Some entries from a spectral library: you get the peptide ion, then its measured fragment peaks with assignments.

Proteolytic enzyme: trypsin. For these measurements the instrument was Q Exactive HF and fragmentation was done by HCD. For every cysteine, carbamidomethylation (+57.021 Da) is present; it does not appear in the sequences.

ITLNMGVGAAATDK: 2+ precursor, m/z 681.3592
[142.123, 45],
[147.113, 27] = y1,
[162.643, 26],
[184.025, 22],
[187.145, 169] = a2,
[188.146, 27] = a2 M+1,
[197.130, 84] = b2-H2O,
[200.140, 28] = internal LN-CO,
[210.079, 84],
[211.132, 27],
[215.140, 167] = b2,
[218.097, 25],
[225.895, 48],
[225.921, 32],
[228.135, 50] = internal LN,
[232.062, 1000],
[234.060, 47],
[254.044, 34],
[262.138, 33] = y2,
[274.231, 24],
[310.214, 97] = b3-H2O,
[329.183, 66] = internal TLN,
[363.188, 61] = y3,
[434.228, 47] = y4,
[442.269, 31] = b4,
[464.838, 25],
[497.304, 39],
[505.263, 54] = y5,
[528.290, 25],
[531.021, 49],
[576.289, 32],
[633.323, 319] = y7,
[641.295, 27],
[732.390, 99] = y8,
[789.412, 347] = y9,
[920.457, 171] = y10,
[1017.489, 43],
[1034.500, 199] = y11,
[1035.489, 133],
[1147.589, 106] = y12
Certainty: near certain, 99%

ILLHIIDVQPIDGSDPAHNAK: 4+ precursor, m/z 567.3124
[157.134, 103],
[183.149, 870],
[186.124, 584],
[187.144, 498],
[197.129, 439],
[199.181, 138] = a2,
[201.124, 216] = y2-NH3,
[210.080, 107],
[211.145, 160],
[214.119, 154],
[215.140, 329],
[218.150, 84] = y2,
[225.886, 105],
[225.916, 211],
[232.062, 181],
[244.130, 159],
[256.165, 90],
[268.167, 572],
[284.124, 105] = internal DPA,
[286.178, 142],
[312.156, 102],
[319.174, 289] = y6++,
[326.172, 152] = internal PID,
[329.221, 115],
[357.214, 431],
[364.237, 104] = internal LLH,
[378.180, 241],
[397.210, 206],
[407.868, 155] = y12+++,
[409.762, 135] = b7++,
[410.258, 91],
[413.221, 127],
[469.253, 220] = y4,
[477.322, 213] = b4,
[491.264, 161],
[496.275, 143],
[506.229, 214] = y10++,
[562.781, 111],
[585.252, 181] = internal PIDGSD,
[590.408, 293] = b5,
[592.314, 365],
[605.881, 120],
[611.298, 598] = y12++,
[637.343, 555] = y6,
[663.351, 1000],
[670.388, 86],
[691.416, 85],
[703.489, 152] = b6,
[752.364, 93] = y7,
[776.437, 473],
[804.496, 156],
[818.516, 774] = b7,
[825.438, 519],
[847.475, 358],
[896.430, 182] = y9,
[897.420, 96],
[917.584, 276] = b8,
[918.510, 589],
[919.514, 668],
[962.586, 85],
[1011.454, 538] = y10,
[1019.564, 138],
[1045.651, 141] = b9,
[1124.530, 99] = y11
Certainty: near certain, 99%